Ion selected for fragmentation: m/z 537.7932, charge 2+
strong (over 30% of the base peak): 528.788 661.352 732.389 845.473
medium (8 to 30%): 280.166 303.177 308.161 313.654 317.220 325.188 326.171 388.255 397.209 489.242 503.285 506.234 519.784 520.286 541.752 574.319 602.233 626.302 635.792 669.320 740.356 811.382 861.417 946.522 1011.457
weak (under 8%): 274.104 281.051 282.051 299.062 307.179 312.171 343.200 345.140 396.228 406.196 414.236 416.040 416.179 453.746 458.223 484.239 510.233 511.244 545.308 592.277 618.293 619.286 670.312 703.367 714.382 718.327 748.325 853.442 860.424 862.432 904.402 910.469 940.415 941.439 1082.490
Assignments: y3+ = 317.220; y4+ = 388.255; y5+ = 503.285; y6+ = 574.319; y7+ = 661.352; y8+ = 732.389; y9+ = 845.473; y10+ = 946.522; b3+ = 343.200; b4+ = 414.236; y8-H2O+ = 714.382; b3-H2O+ = 325.188; b3-NH3+ = 326.171; b4-H2O+ = 396.228; b4-NH3+ = 397.209; b5-NH3+ = 484.239; b7-H2O+ = 669.320; b7-NH3+ = 670.312; b8-H2O+ = 740.356; b9-H2O+ = 853.442; b10-H2O+ = 910.469; precursor-H2O++ = 528.788; SAD internal = 274.104; ASAD internal = 345.140
Proposed sequence: QTLASADALGK
Confidence: near certain
Modifications: none
Chemical formula: C45H79N13O17
Calculated mass: 1073.5717 Da
Backbone bonds with an ion: 8 of 10
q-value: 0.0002
Organism: Myxococcus xanthus
Measured neutral mass: 1073.572 Da

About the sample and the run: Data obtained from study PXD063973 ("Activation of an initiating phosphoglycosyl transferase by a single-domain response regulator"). organism=Myxococcus xanthus DK 1622. Cells grown exponentially in 1% CTT broth; whole-cell SLS lysis, trypsin digest and DIA, or biotin labelling, streptavidin pull-down and on-bead digest with DDA; nanoLC C18, Orbitrap Exploris 480, HCD. Digestion protease: trypsin. Instrument: Orbitrap Exploris 480; fragmentation: HCD.